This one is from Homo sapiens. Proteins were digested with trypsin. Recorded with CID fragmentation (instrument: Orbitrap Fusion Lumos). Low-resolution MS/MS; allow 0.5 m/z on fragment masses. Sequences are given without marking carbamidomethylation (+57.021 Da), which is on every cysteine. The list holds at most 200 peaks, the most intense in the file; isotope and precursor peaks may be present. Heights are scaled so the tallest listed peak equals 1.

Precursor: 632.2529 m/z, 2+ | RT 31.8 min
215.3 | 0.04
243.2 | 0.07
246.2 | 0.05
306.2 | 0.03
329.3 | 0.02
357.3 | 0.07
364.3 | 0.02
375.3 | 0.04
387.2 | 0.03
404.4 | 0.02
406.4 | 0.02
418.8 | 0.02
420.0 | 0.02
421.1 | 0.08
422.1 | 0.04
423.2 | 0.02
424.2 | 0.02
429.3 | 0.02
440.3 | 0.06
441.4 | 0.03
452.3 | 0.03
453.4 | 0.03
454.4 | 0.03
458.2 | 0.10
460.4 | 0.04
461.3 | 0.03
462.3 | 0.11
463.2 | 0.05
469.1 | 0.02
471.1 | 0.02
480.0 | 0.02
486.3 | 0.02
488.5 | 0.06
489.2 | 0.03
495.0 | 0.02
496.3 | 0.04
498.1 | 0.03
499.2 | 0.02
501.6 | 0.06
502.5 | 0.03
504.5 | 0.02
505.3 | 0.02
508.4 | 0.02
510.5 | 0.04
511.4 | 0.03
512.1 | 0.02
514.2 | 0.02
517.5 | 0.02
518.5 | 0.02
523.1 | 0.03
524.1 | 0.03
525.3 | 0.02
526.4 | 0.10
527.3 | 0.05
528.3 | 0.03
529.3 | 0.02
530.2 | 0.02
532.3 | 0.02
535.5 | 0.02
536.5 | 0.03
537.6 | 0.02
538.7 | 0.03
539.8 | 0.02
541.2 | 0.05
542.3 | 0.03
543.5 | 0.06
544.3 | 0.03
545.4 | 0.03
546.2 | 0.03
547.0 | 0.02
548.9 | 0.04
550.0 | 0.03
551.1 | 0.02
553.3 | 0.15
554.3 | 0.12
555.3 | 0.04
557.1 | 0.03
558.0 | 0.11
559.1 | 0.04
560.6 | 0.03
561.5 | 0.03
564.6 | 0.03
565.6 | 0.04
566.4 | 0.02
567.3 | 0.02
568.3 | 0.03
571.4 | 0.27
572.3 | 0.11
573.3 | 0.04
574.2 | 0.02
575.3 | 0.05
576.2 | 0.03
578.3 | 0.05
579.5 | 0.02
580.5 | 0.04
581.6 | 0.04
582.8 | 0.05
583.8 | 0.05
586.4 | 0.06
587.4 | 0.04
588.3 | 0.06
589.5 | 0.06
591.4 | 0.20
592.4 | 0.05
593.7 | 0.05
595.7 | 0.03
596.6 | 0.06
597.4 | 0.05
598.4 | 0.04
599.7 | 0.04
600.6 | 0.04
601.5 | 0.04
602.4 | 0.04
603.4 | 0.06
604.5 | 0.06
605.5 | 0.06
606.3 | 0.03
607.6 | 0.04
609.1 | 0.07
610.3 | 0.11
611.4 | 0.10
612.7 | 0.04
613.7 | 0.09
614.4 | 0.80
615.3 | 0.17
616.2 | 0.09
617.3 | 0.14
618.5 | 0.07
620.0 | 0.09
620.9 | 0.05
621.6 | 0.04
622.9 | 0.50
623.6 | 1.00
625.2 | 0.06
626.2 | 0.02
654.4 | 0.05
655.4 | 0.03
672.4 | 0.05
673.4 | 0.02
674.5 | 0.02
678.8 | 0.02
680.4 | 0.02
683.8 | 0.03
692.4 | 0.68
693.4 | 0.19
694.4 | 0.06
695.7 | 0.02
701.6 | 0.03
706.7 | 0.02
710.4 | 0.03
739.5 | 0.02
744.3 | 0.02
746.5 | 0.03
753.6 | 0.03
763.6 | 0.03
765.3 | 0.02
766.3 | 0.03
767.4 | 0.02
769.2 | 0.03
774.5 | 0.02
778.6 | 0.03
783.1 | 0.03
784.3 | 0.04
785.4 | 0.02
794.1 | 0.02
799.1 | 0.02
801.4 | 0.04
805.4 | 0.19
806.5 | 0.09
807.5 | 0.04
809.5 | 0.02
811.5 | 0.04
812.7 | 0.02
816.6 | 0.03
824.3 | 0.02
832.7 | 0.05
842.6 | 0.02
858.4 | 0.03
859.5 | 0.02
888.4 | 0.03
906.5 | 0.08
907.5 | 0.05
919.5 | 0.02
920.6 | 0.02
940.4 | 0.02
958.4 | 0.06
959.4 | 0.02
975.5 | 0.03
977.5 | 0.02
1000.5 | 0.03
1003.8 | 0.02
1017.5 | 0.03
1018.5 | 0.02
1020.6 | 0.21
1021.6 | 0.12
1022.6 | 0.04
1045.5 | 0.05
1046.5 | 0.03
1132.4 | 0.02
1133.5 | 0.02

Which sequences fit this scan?
TGSCCGSTFSSL, 0.90

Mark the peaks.
306.2,y3 +SSL
246.2,b3 +TGS
958.4,b9
1045.5,b10 +S
1132.4,b11 +S
692.4,b7-H2O
623.6,prec-H2O++
693.4,b7-H2O isotope
959.4,b9 isotope
1046.5,b10 isotope
1133.5,b11 isotope

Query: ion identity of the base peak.
The peak at m/z 623.6 is the ion prec-H2O++, which here means the whole peptide after loss of water.

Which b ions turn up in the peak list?
b3, b9, b10 and b11.

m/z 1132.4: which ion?
m/z 1132.4, ion b11, the first 11 residues (TGSCCGSTFSS), charge 1+.

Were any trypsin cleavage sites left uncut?
No missed sites.